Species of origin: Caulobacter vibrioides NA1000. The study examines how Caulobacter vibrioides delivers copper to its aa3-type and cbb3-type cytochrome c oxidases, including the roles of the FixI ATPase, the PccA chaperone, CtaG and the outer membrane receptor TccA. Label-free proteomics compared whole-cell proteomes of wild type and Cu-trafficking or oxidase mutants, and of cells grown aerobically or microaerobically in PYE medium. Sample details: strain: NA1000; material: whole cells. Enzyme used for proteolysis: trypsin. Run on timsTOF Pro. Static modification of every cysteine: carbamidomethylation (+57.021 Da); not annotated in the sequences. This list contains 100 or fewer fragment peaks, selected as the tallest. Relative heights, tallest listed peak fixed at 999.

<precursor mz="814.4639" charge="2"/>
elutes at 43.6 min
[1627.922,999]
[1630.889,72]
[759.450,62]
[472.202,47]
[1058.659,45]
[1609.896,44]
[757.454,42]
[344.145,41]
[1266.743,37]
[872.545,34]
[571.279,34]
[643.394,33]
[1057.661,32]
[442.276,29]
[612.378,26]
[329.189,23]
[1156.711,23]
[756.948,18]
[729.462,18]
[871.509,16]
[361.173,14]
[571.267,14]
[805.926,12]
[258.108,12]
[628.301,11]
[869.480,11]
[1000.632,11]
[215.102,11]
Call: DVEQVGKLFAVLGPR, 0.99
Modifications: none; Chemical formula: C74H122N20O21; Calculated monoisotopic mass: 1626.9093 Da; Precursor mass error: +2.4 ppm; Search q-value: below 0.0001; Protein: Large ribosomal subunit protein bL17 (rplQ, B8H4G0); Residues: 72-86; Species: Caulobacter vibrioides
Fragment annotation: 215.102: b2, 329.189: y3, 344.145: b3, 442.276: y4, 472.202: b4, 571.267: b5, 612.378: y6, 628.301: b6, 756.948: y14 2+, 759.450: y7, 869.480: b8, 872.545: y8, 1000.632: y9, 1057.661: y10, 1156.711: y11, 1627.922: p